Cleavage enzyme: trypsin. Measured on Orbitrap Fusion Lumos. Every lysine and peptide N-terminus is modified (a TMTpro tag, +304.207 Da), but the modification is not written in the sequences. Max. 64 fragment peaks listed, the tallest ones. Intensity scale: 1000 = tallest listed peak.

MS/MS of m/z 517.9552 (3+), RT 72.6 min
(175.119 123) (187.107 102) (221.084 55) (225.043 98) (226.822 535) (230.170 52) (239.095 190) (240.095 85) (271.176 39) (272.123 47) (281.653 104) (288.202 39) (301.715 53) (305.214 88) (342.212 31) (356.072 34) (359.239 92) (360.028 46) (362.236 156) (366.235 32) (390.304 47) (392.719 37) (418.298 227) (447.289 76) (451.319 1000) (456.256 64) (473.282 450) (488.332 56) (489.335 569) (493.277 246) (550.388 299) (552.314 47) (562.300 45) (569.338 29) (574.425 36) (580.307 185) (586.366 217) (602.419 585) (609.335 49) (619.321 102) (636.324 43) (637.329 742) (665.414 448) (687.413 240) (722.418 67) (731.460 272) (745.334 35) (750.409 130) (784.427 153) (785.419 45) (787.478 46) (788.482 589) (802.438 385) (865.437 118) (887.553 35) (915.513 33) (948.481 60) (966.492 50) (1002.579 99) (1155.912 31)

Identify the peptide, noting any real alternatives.
GMSGLDTLNALR (prob. 0.99)

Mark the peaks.
m/z 175.119: y1
m/z 271.176: y2-NH3
m/z 288.202: y2
m/z 305.214: tag ion
m/z 342.212: y3-NH3
m/z 359.239: y3
m/z 362.236: b1
m/z 392.719: y7-H2O 2+
m/z 456.256: y4-NH3
m/z 473.282: y4
m/z 493.277: b2
m/z 552.314: a3
m/z 562.300: b3-H2O
m/z 569.338: y5-NH3
m/z 580.307: b3
m/z 586.366: y5
m/z 609.335: a4
m/z 619.321: b4-H2O
m/z 637.329: b4
m/z 687.413: y6
m/z 722.418: a5
m/z 750.409: b5
m/z 784.427: y7-H2O
m/z 785.419: y7-NH3
m/z 802.438: y7
m/z 865.437: b6
m/z 948.481: b7-H2O
m/z 966.492: b7
Probable co-eluting peptide: LALEGVDVK (3+), giving y1 451.319, b2 489.335, y2 550.388, b3 602.419, y3 665.414, b4 731.460, b5 788.482, b6 887.553, b7 1002.579